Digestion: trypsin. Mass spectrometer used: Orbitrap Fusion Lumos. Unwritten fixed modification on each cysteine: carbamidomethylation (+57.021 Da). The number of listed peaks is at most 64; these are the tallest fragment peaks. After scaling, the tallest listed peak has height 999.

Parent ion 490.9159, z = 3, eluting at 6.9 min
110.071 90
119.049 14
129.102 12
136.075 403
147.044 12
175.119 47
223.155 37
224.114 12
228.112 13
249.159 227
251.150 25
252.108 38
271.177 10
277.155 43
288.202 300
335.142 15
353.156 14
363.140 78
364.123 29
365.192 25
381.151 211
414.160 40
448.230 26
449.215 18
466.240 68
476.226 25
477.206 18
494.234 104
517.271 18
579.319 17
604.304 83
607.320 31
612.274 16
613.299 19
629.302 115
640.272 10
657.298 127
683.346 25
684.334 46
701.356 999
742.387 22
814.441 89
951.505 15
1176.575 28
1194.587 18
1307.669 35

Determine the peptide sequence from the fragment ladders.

Precursor m/z 490.9159, charge 3+, neutral mass 1469.726 Da.

y series, read from the C-terminus, beginning at water plus a proton (19.018):
y1 175.119: +156.101 = R
y2 288.202: +113.083 = L/I
y4 517.271: +229.069 = possibly D + N
y5 604.304: +87.033 = S
y6 701.356: +97.052 = P
y7 814.441: +113.085 = L/I
y8 951.505: +137.064 = H
y10 1194.587: +243.082 = possibly D + Q, or E + N, or G + W
y11 1307.669: +113.082 = L/I
MH+ exceeds the last y ion by 163.06, corresponding to Y

b series, read from the N-terminus, starting from a proton (1.007):
b2 277.155: +276.148 = possibly L/I + Y
b? 657.298: +380.143 = a gap (residues unknown)

Result: YL[243.082]HLPS[229.069]LR, incomplete where a mass is shown. Read L as L or I.

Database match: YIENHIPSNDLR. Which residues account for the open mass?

EN weighs 243.086, for the gap of 243.082.
ND weighs 229.070, for the gap of 229.069.
Calculated mass 1469.726 Da; observed 1469.726 Da.

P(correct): 99%
Marked peaks:
Imm-H	110.071
Imm-Y	136.075
y1	175.119
int. HI-CO	223.155
int. NH-CO	224.114
a2	249.159
int. HI	251.150
int. NH	252.108
y2-NH3	271.177
b2	277.155
y2	288.202
int. ENH-H2O	363.140
int. NHI	365.192
int. ENH	381.151
int. PSND	414.160
int. IENH	494.234
y4	517.271
y5	604.304
a5	629.302
b5-NH3	640.272
b5	657.298
y6-H2O	683.346
y6-NH3	684.334
y6	701.356
y7	814.441
y8	951.505
y10-H2O	1176.575
y10	1194.587
y11	1307.669